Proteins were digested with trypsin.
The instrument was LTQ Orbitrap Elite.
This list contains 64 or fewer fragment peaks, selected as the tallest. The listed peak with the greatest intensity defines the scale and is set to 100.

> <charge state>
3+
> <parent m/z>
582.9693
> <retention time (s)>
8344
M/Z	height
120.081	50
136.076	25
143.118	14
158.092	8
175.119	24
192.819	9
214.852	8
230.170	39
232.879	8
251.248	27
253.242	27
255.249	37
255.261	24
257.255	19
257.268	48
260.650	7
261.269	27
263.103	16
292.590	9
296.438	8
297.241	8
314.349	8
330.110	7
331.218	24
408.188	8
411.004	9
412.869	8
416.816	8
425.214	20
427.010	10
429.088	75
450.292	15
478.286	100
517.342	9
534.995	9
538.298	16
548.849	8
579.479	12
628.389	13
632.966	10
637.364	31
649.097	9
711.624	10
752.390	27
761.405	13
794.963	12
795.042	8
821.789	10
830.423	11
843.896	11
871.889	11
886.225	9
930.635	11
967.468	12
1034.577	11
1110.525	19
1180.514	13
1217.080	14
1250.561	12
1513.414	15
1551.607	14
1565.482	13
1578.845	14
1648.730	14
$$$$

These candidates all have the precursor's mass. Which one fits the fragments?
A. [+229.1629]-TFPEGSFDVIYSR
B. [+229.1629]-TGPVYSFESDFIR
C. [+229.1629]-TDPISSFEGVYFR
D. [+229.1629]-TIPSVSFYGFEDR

Answer: A
Matched b and y ion counts: 9 for A, 2 for B, 2 for C and 3 for D.

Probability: 0.99
Fragment assignments: {"F immonium": 120.081, "Y immonium": 136.076, "y(1)-NH3": 158.092, "y(1)": 175.119, "whole tag": 230.170, "y(4)-H2O++": 260.650, "b(1)": 331.218, "y(3)-NH3": 408.188, "y(3)": 425.214, "a(2)": 450.292, "b(2)": 478.286, "y(4)": 538.298, "y(5)": 637.364, "y(6)": 752.390, "b(5)": 761.405, "b(6)-H2O": 830.423, "b(8)": 1110.525}